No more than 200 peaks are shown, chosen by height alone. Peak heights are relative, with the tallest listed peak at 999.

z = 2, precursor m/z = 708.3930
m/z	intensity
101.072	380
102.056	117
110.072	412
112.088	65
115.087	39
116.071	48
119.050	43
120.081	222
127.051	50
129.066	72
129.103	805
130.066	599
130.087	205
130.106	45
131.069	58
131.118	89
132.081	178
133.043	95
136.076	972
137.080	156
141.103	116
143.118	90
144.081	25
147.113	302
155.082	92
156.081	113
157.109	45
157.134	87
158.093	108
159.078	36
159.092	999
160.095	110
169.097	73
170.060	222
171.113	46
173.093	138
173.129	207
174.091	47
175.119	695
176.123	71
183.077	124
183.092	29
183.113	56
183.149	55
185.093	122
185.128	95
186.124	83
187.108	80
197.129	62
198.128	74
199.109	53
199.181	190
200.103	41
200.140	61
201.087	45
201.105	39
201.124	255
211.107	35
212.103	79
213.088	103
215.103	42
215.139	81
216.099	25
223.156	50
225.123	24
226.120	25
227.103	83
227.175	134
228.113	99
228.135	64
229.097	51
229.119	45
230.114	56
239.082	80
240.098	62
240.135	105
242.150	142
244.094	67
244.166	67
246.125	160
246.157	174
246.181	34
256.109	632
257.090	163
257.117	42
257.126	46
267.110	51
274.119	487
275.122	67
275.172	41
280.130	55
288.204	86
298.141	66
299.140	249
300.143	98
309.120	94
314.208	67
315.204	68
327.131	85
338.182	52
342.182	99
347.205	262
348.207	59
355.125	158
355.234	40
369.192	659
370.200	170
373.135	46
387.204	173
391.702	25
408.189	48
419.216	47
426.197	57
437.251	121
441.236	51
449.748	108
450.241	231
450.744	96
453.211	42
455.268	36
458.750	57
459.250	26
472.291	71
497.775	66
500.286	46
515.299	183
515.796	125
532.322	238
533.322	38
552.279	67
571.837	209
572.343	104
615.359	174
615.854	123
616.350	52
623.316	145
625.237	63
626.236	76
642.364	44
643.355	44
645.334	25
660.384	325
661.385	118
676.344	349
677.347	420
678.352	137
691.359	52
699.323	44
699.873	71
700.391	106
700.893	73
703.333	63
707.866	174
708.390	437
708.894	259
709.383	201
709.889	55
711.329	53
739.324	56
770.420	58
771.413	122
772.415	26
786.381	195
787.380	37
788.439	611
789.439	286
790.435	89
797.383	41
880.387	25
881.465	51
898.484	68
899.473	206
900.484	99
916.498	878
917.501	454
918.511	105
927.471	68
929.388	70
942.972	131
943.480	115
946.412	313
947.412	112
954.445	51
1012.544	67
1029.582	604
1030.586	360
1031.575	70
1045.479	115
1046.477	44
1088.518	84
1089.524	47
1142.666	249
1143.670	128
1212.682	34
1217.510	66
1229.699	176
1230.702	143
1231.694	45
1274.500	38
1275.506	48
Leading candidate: WSLLQQQK(cam)TAR, leaning, 75%
Matched peaks: 159.092 (imm. W) | 916.498 (y_7) | 175.119 (y_1) | 369.192 (b_3-18) | 256.109 (b_2-18) | 788.439 (y_6) | 1029.582 (y_8) | 274.119 (b_2) | 917.501 (y_7 isotope) | 708.390 (parent(2+)) | 101.072 (imm. Q) | 1030.586 (y_8 isotope) | 660.384 (y_5) | 789.439 (y_6 isotope) | 347.205 (y_3) | 708.894 (parent(2+) isotope) | 201.124 (internal SL) | 1142.666 (y_9) | 532.322 (y_4) | 450.241 (y_7-17(2+)) | 571.837 (y_9(2+)) | 173.129 (internal SL-28) | 899.473 (y_7-17) | 199.181 (internal LL-28) | 515.299 (y_8(2+)) | 1229.699 (y_10) | 246.157 (y_2) | 615.359 (y_10(2+)) | 387.204 (b_3) | 246.125 (a_2) | 1230.702 (y_10 isotope) | 242.150 (internal LQ) | 173.093 (internal TA) | 227.175 (internal LL) | 1143.670 (y_9 isotope) | 515.796 (y_8(2+) isotope) | 771.413 (y_6-17) | 661.385 (y_5 isotope) | 160.095 (imm. W isotope) | 158.093 (y_1-17) | 449.748 (y_7-18(2+)) | 918.511 (y_7 2nd isotope) | 572.343 (y_9(2+) isotope) | 900.484 (y_7-17 isotope) | 450.744 (y_7-17(2+) isotope) | 155.082 (internal TA-18) | 790.435 (y_6 2nd isotope) | 472.291 (a_4) | 176.123 (y_1 isotope) | 898.484 (y_7-18) | 275.122 (b_2 isotope) | 314.208 (internal SLL) | 112.088 (imm. R-17) | 348.207 (y_3 isotope) | 458.750 (y_7(2+)) | 183.113 (internal SL-18) | 257.126 (internal QQ) | 500.286 (b_4) | 157.109 (y_1-18) | 643.355 (y_5-17) | 642.364 (y_5-18) | 355.234 (internal LLQ) | 533.322 (y_4 isotope) | 1212.682 (y_10-17) | 772.415 (y_6-17 isotope) | 459.250 (y_7(2+) isotope)

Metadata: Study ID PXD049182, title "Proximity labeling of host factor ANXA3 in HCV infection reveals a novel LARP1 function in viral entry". Sample conditions: organism: Homo sapiens; hepatitis C virus; strain: Huh7.5; material: cell lysate streptavidin pull-down; extract: biotinylated proteins, streptavidin enrichment, in-gel trypsin digest. Peptides were generated by digestion with trypsin. MS/MS on Q Exactive, fragmentation by HCD.